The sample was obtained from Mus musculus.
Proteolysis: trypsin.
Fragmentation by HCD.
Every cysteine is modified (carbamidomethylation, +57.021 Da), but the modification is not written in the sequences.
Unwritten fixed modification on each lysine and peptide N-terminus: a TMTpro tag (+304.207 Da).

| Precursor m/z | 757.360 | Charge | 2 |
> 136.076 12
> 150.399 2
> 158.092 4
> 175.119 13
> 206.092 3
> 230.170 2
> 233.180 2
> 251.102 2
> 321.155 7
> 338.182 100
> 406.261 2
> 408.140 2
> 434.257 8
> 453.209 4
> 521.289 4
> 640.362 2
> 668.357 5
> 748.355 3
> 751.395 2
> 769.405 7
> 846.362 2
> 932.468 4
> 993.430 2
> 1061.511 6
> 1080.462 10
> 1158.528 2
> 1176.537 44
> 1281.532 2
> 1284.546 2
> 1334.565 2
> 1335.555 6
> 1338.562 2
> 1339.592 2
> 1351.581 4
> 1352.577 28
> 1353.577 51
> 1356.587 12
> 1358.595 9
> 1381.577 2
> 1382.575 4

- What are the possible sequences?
  ESFTYEDYR (confident)

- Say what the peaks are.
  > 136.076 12 immonium Y
> 150.399 2 none
> 158.092 4 y1-17
> 175.119 13 y1
> 206.092 3 none
> 230.170 2 none
> 233.180 2 none
> 251.102 2 none
> 321.155 7 y2-17
> 338.182 100 y2
> 406.261 2 a1
> 408.140 2 YED internal
> 434.257 8 b1
> 453.209 4 y3
> 521.289 4 b2
> 640.362 2 a3
> 668.357 5 b3
> 748.355 3 p-18^2
> 751.395 2 b4-18
> 769.405 7 b4
> 846.362 2 y6
> 932.468 4 b5
> 993.430 2 y7
> 1061.511 6 b6
> 1080.462 10 y8
> 1158.528 2 b7-18
> 1176.537 44 b7
> 1281.532 2 none
> 1284.546 2 none
> 1334.565 2 none
> 1335.555 6 none
> 1338.562 2 none
> 1339.592 2 b8
> 1351.581 4 none
> 1352.577 28 none
> 1353.577 51 none
> 1356.587 12 none
> 1358.595 9 none
> 1381.577 2 none
> 1382.575 4 none

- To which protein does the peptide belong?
  Actin-histidine N-methyltransferase (Setd3, Q91WC0), residues 237 to 245.

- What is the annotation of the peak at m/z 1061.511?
  Ion b6 is the peak at m/z 1061.511: the first 6 residues (ESFTYE), charge 1+.